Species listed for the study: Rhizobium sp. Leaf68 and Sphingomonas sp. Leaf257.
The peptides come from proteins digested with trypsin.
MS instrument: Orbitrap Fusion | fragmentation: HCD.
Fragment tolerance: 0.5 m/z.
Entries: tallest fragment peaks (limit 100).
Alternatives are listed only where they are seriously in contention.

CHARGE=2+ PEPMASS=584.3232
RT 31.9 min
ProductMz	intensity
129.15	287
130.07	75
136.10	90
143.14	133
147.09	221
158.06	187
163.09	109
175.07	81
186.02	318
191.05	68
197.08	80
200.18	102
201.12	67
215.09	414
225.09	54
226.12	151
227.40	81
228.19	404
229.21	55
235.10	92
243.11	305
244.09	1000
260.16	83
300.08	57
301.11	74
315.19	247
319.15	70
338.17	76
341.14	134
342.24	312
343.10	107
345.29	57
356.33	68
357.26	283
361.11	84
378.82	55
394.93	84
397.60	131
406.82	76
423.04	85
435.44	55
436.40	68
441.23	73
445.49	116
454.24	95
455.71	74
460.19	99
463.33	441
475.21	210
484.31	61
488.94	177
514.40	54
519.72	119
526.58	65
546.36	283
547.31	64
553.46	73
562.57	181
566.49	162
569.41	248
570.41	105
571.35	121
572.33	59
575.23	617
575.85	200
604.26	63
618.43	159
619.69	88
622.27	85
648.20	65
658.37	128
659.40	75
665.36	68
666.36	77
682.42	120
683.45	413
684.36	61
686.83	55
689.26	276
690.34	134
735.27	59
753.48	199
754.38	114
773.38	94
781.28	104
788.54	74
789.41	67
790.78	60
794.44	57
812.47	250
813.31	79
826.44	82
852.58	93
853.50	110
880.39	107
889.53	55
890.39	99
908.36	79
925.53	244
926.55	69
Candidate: EILEHATNLK - secure
Mods: none; Formula: C51H86N14O17; Calculated monoisotopic mass: 1166.6295 Da; Precursor error: +2.0 ppm; Intensity explained: 36%; Cleavages seen: 7 of 9; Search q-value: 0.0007; Stretches of unproven order: E1-I2, T7-N8
Explained peaks:
p-H2O²⁺	575.23
y8²⁺	463.33
a2	215.09
y6	683.45
y6²⁺	342.24
b2	243.11
y1-H2O	129.15
y3-NH3	357.26
y5	546.36
y7	812.47
y8	925.53
y1	147.09
y4	475.21
b8-H2O	890.39
b5	622.27
y2	260.16
y7 13C	813.31
y6-NH3	666.36
y7²⁺	406.82
y8 13C	926.55
y5 13C	547.31
b5-H2O	604.26
y6 13C	684.36
b2-H2O	225.09